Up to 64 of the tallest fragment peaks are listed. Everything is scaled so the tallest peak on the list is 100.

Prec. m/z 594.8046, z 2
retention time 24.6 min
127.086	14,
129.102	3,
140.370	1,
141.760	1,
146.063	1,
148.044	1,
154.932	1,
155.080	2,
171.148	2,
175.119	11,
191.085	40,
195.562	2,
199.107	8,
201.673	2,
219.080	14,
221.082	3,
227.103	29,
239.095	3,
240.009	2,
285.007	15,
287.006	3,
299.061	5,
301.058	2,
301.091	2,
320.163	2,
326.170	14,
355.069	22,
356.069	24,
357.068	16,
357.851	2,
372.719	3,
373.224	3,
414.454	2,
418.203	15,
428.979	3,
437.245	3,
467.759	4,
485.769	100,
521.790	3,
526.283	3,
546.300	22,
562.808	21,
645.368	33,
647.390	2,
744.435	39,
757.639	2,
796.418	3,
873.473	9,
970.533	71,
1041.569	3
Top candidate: M(ox)APEVVKNER
Probability correct: 0.99
Molecular formula: C49H85N15O17S
Calculated mass: 1187.5969 Da
Error: -1.9 ppm
Explained intensity: 74%
Cleavages seen: 8 of 9
From protein: G protein-coupled receptor kinase 6 (GRK6, P43250)
Residues: 352-361
Residues whose order the peaks leave open: N8-E9
Ions assigned:
- 155.080: b2-CH4SO
- 175.119: y1
- 191.085: a2
- 199.107: internal-PE-CO
- 219.080: b2
- 227.103: internal-PE
- 326.170: internal-PEV
- 372.719: y6^2
- 418.203: y3
- 437.245: y7^2
- 485.769: y8^2
- 546.300: y4
- 562.808: precursor-CH4SO^2
- 645.368: y5
- 744.435: y6
- 873.473: y7
- 970.533: y8
- 1041.569: y9

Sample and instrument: The biological source of the sample is Homo sapiens. Fragmentation method: HCD.